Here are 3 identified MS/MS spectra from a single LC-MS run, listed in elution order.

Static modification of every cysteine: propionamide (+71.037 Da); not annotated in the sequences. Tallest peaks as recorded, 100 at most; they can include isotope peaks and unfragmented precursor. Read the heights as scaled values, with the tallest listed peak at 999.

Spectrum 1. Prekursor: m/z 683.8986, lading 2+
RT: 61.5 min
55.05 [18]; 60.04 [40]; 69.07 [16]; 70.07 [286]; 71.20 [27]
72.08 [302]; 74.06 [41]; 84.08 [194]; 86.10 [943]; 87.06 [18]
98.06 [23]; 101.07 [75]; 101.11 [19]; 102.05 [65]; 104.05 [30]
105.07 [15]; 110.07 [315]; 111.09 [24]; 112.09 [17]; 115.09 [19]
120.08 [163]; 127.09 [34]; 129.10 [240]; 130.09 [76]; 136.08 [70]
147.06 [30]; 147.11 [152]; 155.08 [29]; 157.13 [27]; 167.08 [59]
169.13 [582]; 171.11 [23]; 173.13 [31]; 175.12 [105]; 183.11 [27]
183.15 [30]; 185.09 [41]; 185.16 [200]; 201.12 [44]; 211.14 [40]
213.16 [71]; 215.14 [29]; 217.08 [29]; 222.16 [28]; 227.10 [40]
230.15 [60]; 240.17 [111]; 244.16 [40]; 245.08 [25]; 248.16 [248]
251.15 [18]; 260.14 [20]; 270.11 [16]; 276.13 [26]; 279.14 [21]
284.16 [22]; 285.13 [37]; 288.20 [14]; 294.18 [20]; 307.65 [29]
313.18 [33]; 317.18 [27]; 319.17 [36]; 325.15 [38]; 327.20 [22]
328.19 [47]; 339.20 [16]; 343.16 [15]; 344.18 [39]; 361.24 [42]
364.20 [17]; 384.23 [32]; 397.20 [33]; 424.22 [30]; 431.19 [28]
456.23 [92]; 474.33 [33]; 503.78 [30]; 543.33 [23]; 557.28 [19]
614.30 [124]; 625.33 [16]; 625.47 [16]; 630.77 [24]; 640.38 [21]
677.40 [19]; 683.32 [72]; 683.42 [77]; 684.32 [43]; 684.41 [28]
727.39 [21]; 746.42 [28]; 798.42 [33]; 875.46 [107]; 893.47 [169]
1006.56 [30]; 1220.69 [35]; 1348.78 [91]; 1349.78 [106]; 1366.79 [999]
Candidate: MKIFMKNLLTK
Probability correct: 90%
Not ruled out: none in contention
Peak annotations: y1 +K at 147.11; y2 +T at 248.16; y3 +L at 361.24; y4 +L at 474.33; b2 +MK at 260.14; b7 at 893.47; b8 +L at 1006.56; b8(2+) at 503.78; b10 +LT at 1220.69; y1-H2O at 129.10; y1-NH3 at 130.09; y2-H2O at 230.15; b7-H2O at 875.46; parent at 1366.79; immonium T at 74.06; immonium K-NH3 at 84.08; immonium L/I at 86.10; immonium N at 87.06; immonium K at 101.11; immonium M at 104.05; immonium F at 120.08

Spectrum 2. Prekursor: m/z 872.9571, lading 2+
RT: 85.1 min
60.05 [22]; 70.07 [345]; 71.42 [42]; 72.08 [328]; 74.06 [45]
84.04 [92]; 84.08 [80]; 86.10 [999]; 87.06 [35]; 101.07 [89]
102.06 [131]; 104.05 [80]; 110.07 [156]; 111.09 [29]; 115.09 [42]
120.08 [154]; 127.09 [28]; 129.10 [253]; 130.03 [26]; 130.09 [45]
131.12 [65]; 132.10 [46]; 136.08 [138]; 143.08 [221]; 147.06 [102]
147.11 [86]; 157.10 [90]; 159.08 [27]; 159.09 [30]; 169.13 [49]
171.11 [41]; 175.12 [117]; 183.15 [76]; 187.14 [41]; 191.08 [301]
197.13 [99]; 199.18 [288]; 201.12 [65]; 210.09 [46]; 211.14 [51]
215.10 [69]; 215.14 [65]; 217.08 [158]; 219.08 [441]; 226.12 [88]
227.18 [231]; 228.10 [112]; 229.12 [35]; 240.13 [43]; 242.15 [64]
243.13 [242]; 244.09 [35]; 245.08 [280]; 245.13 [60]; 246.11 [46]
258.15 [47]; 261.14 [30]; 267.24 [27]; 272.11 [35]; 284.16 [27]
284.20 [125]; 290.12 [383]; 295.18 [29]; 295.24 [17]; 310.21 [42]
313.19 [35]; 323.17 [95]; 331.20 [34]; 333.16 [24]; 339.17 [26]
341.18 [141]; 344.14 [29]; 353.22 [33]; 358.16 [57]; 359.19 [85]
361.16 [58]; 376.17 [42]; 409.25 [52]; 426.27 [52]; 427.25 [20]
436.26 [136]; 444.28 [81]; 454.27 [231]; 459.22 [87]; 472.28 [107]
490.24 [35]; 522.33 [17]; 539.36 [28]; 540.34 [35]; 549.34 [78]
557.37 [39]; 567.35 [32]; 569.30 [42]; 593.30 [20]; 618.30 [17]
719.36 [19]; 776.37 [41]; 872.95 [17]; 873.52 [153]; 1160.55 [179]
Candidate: LLGSTIPLCSAQWER
Probability correct: 99%
Not ruled out: none in contention
Peak annotations: y1 +R at 175.12; y3 +WE at 490.24; y4 +Q at 618.30; y6 +SA at 776.37; y9 +PLC at 1160.55; b2 +LL at 227.18; b3 +G at 284.20; b5 +ST at 472.28; b4-H2O at 353.22; b5-H2O at 454.27; b6-H2O at 567.35; a2 at 199.18; internal GST-H2O at 228.10; internal LGS-H2O at 240.13; internal GST at 246.11; internal LGS at 258.15; internal LGST at 359.19; immonium S at 60.05; immonium P at 70.07; immonium T at 74.06; immonium E-H2O at 84.04; immonium L/I at 86.10; immonium Q at 101.07; immonium E at 102.06; immonium W at 159.09
Probable second peptide in the scan: SMAASGNLGHTPFVDEL [z=2] - y1 at 132.10; b2 at 219.08; y2 at 261.14; b3 at 290.12; b4 at 361.16; y3 at 376.17; y6 at 719.36

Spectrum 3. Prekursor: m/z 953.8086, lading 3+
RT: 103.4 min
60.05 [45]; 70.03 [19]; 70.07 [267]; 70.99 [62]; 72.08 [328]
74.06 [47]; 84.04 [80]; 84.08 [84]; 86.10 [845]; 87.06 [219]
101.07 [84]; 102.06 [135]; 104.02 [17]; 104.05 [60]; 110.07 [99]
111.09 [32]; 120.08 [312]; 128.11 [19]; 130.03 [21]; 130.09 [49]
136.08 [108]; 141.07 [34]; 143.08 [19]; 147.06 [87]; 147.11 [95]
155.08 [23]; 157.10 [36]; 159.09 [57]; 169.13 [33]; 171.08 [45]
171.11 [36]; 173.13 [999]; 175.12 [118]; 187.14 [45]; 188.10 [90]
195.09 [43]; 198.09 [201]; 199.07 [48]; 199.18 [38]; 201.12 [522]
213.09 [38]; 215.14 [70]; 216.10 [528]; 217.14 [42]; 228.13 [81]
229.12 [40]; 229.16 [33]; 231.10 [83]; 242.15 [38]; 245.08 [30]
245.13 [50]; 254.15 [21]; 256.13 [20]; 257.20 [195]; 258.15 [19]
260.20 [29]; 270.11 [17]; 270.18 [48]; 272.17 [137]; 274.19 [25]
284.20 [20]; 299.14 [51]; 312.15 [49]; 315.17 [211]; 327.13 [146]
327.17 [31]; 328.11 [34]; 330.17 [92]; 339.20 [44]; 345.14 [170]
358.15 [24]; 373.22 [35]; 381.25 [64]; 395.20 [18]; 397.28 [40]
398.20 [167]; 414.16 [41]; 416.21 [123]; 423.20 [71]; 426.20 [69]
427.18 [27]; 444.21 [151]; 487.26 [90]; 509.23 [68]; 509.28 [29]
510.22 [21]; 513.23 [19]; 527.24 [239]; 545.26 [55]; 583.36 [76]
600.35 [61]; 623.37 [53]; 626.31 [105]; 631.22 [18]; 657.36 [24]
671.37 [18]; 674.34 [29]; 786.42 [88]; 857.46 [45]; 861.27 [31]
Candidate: SINTEVVACSVDSQFTHLAWINTPR
Probability correct: 90%
Not ruled out: none in contention
Peak annotations: y1 +R at 175.12; y2 +P at 272.17; y3 +T at 373.22; y4 +N at 487.26; y5 +I at 600.35; y7 +AW at 857.46; b2 +SI at 201.12; b3 +N at 315.17; b4 +T at 416.21; b5 +E at 545.26; b4-H2O at 398.20; b5-H2O at 527.24; b6-H2O at 626.31; a1 at 60.05; a2 at 173.13; internal VA at 171.11; internal NT-CO at 188.10; internal NT-H2O at 198.09; internal TE-H2O at 213.09; internal NT at 216.10; internal IN at 228.13; internal EV at 229.12; internal TE at 231.10; internal VVA at 270.18; internal TEV-H2O at 312.15; internal NTE-H2O at 327.13; internal TEV at 330.17; internal NTE at 345.14; internal NTEV at 444.21; immonium P at 70.07; immonium V at 72.08; immonium T at 74.06; immonium E-H2O at 84.04; immonium L/I at 86.10; immonium N at 87.06; immonium Q at 101.07; immonium E at 102.06; immonium H at 110.07; immonium F at 120.08; immonium W at 159.09

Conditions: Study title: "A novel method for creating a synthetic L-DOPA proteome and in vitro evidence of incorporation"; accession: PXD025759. Source species: Homo sapiens. Experimental condition: strain: SH-SY5Y; material: cell lysate tryptic digest (pooled, untreated cells); treatment: none (unconverted control digest); dose: none. Digestion protease: trypsin. The mass spectrometer used for acquisition was Q Exactive.